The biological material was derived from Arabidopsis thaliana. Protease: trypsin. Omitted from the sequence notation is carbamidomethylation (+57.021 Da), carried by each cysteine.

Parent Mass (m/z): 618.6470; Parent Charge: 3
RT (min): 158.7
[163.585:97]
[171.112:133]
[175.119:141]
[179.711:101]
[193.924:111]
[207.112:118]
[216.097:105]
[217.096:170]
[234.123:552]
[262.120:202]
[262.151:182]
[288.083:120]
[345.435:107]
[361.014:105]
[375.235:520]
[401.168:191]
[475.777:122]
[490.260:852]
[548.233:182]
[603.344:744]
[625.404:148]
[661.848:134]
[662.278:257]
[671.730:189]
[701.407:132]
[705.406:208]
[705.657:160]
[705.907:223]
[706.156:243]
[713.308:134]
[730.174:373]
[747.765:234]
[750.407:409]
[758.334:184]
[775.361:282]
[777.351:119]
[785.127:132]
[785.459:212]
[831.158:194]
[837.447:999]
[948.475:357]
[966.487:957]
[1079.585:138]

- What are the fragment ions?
  y1 +R 175.119
y2 +S 262.151
y3 +L 375.235
y4 +D 490.260
y5 +L 603.344
y6 +F 750.407
y7 +S 837.447
y8 +E 966.487
y9 +I 1079.585
b2 +NF 262.120
b6 662.278
b7 +L 775.361
y8-H2O 948.475
b7-NH3 758.334
a2 234.123
internal-DGD 288.083
internal-LDGD 401.168

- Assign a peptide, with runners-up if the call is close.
  NFLDGDLIESFLDLSR, probability 99%

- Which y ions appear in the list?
  y1, y2, y3, y4, y5, y6, y7, y8 and y9.

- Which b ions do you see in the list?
  b2, b6 and b7.